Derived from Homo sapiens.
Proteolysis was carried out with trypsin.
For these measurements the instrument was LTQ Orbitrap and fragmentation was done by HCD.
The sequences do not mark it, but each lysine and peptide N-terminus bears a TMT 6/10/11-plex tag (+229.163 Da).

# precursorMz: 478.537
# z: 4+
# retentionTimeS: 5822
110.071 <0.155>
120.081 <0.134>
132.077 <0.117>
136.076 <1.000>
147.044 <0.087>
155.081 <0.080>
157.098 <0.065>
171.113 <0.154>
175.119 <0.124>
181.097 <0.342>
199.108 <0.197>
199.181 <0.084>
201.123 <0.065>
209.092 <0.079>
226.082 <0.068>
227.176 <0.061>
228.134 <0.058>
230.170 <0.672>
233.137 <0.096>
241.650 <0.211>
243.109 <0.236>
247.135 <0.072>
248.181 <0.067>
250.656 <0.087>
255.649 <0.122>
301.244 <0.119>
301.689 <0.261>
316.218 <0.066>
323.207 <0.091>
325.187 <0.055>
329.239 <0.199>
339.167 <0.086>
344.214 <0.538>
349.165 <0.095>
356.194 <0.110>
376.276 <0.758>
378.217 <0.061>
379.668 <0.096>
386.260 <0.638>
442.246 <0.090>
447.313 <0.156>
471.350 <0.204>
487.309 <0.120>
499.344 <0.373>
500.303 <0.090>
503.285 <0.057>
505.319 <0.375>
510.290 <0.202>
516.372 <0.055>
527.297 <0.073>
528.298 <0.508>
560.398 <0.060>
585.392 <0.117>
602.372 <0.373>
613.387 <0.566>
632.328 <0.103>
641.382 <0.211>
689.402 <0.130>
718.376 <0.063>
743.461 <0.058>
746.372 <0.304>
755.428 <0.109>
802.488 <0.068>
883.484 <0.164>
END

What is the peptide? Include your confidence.
#1 NPSINQILLSPEK (prob. 0.99)

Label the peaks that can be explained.
230.170 [cleaved tag], 301.689 [y_3 2+], 316.218 [a_1], 344.214 [b_1], 356.194 [int INQ], 376.276 [y_1], 487.309 [y_2-H2O], 500.303 [a_3], 505.319 [y_2], 510.290 [b_3-H2O], 528.298 [b_3], 602.372 [y_3], 613.387 [a_4], 641.382 [b_4], 689.402 [y_4], 755.428 [b_5], 802.488 [y_5], 883.484 [b_6]

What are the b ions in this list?
b1, b3, b4, b5 and b6.

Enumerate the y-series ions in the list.
y1, y2, y3, y4 and y5.